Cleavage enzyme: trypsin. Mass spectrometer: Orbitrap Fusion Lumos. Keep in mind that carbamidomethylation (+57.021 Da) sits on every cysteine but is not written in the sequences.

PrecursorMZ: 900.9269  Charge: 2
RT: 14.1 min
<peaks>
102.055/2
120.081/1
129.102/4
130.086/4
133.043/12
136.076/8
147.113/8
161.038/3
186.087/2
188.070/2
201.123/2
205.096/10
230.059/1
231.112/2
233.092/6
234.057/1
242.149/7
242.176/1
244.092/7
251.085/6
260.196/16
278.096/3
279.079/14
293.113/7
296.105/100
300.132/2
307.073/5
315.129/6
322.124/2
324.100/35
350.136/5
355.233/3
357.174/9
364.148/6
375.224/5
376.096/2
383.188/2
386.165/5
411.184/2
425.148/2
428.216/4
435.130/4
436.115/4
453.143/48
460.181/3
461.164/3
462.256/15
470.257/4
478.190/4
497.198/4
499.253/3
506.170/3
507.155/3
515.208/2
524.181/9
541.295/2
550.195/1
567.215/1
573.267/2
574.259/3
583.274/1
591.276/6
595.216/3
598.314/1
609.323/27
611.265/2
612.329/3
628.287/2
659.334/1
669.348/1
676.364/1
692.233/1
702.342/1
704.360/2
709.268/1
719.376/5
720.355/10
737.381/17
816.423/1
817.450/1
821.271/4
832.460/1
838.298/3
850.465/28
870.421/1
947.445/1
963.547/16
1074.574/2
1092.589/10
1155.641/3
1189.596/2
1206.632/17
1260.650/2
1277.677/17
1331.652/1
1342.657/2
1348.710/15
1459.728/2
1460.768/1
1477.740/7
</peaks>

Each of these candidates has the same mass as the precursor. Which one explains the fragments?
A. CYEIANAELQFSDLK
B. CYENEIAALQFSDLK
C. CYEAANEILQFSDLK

Best fit: C
Matching b and y ions: 11 for A, 11 for B and 19 for C.

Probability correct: 99%
Assignments: 147.113 is y1; 260.196 is y2; 375.224 is y3; 462.256 is y4; 609.323 is y5; 737.381 is y6; 850.465 is y7; 963.547 is y8; 1092.589 is y9; 1206.632 is y10; 1277.677 is y11; 1348.710 is y12; 1477.740 is y13; 324.100 is b2; 453.143 is b3; 524.181 is b4; 595.216 is b5; 709.268 is b6; 838.298 is b7; 129.102 is y1-H2O; 130.086 is y1-NH3; 719.376 is y6-H2O; 720.355 is y6-NH3; 832.460 is y7-H2O; 1074.574 is y9-H2O; 1189.596 is y10-NH3; 1260.650 is y11-NH3; 1459.728 is y13-H2O; 435.130 is b3-H2O; 506.170 is b4-H2O; 692.233 is b6-NH3; 821.271 is b7-NH3; 133.043 is a1; 296.105 is a2; 425.148 is a3; 186.087 is internal AN; 242.149 is internal LQ; 244.092 is internal NE; 293.113 is internal YE; 315.129 is internal ANE; 350.136 is internal FSD; 355.233 is internal ILQ; 357.174 is internal NEI; 364.148 is internal YEA; 386.165 is internal EAAN; 428.216 is internal ANEI; 470.257 is internal NEIL; 478.190 is internal QFSD; 102.055 is imm E; 120.081 is imm F; 136.076 is imm Y